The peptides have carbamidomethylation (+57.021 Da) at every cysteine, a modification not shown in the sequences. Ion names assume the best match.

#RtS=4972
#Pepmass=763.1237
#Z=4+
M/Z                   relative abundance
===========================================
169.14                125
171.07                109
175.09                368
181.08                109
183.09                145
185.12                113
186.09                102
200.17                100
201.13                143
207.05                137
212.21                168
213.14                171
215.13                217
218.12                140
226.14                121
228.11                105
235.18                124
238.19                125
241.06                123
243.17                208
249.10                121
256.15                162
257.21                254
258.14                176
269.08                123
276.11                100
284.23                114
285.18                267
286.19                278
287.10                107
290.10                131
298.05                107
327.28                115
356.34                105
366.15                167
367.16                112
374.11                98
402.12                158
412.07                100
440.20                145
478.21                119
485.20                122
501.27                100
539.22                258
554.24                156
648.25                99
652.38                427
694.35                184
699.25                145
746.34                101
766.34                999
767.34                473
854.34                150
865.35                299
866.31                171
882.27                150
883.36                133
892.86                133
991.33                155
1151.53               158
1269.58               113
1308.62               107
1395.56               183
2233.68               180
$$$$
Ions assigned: 175.09 y1, 256.15 y2-H2O, 257.21 y2-NH3, 269.08 b2-NH3 or b5^2+, 286.19 b2, 366.15 b3-NH3, 402.12 y3, 440.20 b4, 539.22 y4, 554.24 b10^2+, 652.38 y5, 766.34 b7, 767.34 y6, 854.34 y7, 865.35 b8, 866.31 b8 isotope, 991.33 y8, 1151.53 y9
Potential peptides:
* REPGPNDVKIEIAYCGVCHSDLHQVR (near certain, 99%)
Modifications: only the fixed ones
Molecular formula: C129H205N41O41S2
Calculated monoisotopic mass: 3048.4658 Da
Explained intensity: 45%
Bonds covered: 13 of 25
From protein: Aldehyde reductase YahK (yahK, P75691)
Organism: Escherichia coli
Neutral mass: 3048.466 Da

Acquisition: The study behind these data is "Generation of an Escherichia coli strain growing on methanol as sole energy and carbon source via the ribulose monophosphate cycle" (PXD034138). Material from Escherichia coli was analysed. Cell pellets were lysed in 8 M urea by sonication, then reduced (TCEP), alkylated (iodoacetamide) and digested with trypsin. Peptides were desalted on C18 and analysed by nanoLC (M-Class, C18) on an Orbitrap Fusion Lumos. Experimental condition: material: cells. Proteins were subjected to digestion with trypsin. Measurements were performed with Orbitrap Fusion Lumos as the instrument. Fragment m/z values are accurate only to about 0.5.